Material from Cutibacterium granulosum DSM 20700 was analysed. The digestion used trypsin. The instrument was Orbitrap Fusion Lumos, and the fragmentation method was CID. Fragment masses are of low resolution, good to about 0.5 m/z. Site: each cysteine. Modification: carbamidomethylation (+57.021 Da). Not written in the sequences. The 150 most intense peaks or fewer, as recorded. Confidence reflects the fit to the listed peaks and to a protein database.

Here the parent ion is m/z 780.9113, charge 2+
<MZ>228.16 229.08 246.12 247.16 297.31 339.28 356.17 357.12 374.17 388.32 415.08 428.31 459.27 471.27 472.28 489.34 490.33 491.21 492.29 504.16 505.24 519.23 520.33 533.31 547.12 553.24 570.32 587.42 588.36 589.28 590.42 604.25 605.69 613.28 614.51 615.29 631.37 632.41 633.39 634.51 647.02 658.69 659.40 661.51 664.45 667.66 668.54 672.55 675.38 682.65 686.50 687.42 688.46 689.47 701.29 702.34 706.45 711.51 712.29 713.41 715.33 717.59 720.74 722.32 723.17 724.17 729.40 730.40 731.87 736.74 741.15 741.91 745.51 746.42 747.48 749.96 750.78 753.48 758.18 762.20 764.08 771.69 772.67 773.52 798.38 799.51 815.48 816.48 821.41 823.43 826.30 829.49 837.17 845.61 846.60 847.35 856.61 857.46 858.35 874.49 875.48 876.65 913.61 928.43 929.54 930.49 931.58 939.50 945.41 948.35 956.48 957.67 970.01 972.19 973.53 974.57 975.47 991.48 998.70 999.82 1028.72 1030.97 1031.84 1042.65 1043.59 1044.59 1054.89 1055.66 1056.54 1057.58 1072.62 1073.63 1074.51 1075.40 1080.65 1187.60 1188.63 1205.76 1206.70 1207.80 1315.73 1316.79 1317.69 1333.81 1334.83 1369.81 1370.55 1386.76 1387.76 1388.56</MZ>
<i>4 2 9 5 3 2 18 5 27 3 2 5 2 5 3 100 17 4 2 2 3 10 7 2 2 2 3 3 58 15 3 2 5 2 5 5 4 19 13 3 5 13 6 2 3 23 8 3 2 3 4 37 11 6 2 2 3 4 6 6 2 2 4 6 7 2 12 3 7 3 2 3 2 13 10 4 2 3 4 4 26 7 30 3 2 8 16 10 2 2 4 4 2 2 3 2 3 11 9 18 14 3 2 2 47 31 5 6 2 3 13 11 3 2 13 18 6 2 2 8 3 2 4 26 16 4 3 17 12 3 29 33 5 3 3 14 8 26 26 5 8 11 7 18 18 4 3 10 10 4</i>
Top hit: VQQYLNQVVDQAR
Chance of being right: 99%
Next best: nothing close
Chemical formula: C67H109N21O22
Calculated mass: 1559.8056 Da
Backbone bonds with an ion: 11 of 12
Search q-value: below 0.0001
Protein match: DNA polymerase I (polA, U1FAR7)
Protein positions: 758-770
Species: Cutibacterium granulosum
Measured neutral mass: 1559.808 Da
Fragment annotation: 246.12 y2, 374.17 y3, 489.34 y4, 588.36 y5, 687.42 y6, 815.48 y7, 929.54 y8, 1042.65 y9, 1205.76 y10, 1333.81 y11, 667.66 y11²⁺, 356.17 b3, 519.23 b4, 632.41 b5, 746.42 b6, 874.49 b7, 973.53 b8, 1072.62 b9, 1187.60 b10, 1315.73 b11, 1386.76 b12, 471.27 y4-H2O, 570.32 y5-H2O, 339.28 b3-NH3, 615.29 b5-NH3, 729.40 b6-NH3, 857.46 b7-NH3, 956.48 b8-NH3, 1055.66 b9-NH3, 1369.81 b12-NH3, 357.12 b3+i, 490.33 y4+i, 589.28 y5+i, 688.46 y6+i, 730.40 b6-NH3+i, 816.48 y7+i, 930.49 y8+i, 1043.59 y9+i, 1056.54 b9-NH3+i, 1334.83 y11+i, 1387.76 b12+i